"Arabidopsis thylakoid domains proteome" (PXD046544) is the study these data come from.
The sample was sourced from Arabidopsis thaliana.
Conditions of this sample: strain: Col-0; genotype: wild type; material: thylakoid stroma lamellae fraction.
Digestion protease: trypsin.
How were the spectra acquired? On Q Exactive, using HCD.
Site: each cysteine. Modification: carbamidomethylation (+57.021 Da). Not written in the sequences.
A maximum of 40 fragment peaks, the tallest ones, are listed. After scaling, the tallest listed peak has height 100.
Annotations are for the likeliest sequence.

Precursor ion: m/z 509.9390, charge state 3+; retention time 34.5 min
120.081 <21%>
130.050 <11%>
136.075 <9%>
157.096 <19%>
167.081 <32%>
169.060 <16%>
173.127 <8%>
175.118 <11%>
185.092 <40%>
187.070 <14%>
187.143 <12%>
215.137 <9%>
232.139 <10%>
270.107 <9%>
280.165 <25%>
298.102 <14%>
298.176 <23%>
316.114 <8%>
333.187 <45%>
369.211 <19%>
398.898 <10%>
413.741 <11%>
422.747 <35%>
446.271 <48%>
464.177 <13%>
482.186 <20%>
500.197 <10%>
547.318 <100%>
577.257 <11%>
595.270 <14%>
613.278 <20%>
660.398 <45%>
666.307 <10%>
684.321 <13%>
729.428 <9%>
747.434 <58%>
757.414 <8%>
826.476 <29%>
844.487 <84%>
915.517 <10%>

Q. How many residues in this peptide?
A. Residue count: 15.

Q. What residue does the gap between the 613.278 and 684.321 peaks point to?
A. The spacing of 71.043 matches alanine (A), whose residue mass is 71.037.

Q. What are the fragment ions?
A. 175.118 (y1), 232.139 (y2), 333.187 (y3), 446.271 (y4), 547.318 (y5), 660.398 (y6), 747.434 (y7), 844.487 (y8), 422.747 (y8++), 915.517 (y9), 187.070 (b2), 316.114 (b3), 500.197 (b5), 613.278 (b6), 684.321 (b7), 729.428 (y7-H2O), 826.476 (y8-H2O), 413.741 (y8-H2O++), 169.060 (b2-H2O), 298.102 (b3-H2O), 482.186 (b5-H2O), 595.270 (b6-H2O), 666.307 (b7-H2O), 157.096 (int PS-CO), 167.081 (int PS-H2O), 185.092 (int PS), 187.143 (int LT-CO), 215.137 (int LT), 280.165 (int PSI-H2O), 298.176 (int PSI), 369.211 (int PSIA)

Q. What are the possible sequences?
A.
- EGEPSIAPSLTLTGR (prob. 99%)